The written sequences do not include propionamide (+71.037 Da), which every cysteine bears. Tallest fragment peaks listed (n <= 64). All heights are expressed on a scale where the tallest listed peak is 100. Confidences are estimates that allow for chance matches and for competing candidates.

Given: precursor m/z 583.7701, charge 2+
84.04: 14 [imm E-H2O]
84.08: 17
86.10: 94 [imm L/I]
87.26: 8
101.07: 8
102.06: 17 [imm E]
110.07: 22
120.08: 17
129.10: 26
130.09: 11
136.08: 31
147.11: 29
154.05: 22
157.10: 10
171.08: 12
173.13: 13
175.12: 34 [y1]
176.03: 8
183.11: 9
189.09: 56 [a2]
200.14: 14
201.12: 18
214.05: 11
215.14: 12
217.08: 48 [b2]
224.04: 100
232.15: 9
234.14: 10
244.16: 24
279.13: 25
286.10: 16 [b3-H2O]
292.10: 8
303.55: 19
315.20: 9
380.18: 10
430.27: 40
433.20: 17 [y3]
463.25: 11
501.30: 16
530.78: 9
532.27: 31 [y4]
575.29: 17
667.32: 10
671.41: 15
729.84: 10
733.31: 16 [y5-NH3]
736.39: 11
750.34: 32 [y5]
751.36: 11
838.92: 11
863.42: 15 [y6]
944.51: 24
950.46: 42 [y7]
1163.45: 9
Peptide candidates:
* SESLW[Dioxidation]VEER [0.90]
Modified residues: dioxidation on W5; Theoretical neutral mass: 1165.5251 Da; Precursor mass error: +0.4 ppm; Bond coverage: 6 of 8; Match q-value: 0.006; Protein match: Ectonucleotide pyrophosphatase/phosphodiesterase family member 3 (ENPP3, P15396); Residues: 822-830; Taxon: Bos taurus

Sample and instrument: This one is from Bos taurus. Experimental condition: strain: German Holstein; material: kidney cortex and medulla; medium: total mixed ration, 15% crude protein. Protein cleavage by trypsin. The data come from Q Exactive HF.